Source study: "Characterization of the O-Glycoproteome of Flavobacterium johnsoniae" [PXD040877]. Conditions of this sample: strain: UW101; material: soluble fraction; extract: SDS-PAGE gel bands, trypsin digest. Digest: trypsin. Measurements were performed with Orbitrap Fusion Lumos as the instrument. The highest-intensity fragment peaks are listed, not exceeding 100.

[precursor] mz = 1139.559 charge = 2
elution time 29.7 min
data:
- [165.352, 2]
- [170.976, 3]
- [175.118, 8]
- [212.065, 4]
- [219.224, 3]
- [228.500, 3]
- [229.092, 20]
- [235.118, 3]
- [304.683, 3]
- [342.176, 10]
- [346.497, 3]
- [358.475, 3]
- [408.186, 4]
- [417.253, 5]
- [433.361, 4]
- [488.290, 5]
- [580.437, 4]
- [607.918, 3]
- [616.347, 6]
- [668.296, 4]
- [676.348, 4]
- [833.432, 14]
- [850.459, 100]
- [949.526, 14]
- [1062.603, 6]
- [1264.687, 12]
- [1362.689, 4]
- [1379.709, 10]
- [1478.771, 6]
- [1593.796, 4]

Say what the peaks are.
175.118  y1
417.253  y3
488.290  y4
616.347  y5
850.459  y7
949.526  y8
1062.603  y9
1264.687  y10
1379.709  y11
1478.771  y12
1593.796  y13
229.092  b2
342.176  b3
833.432  y7-NH3
1362.689  y11-NH3
212.065  b2-NH3
668.296  b6-NH3
235.118  internal PH
676.348  internal PHQANK

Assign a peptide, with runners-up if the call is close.
NNLTNQDVDW[+15.9949]LVPHQANKR [90%]

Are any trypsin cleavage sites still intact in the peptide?
Count: 1. Location: after K18.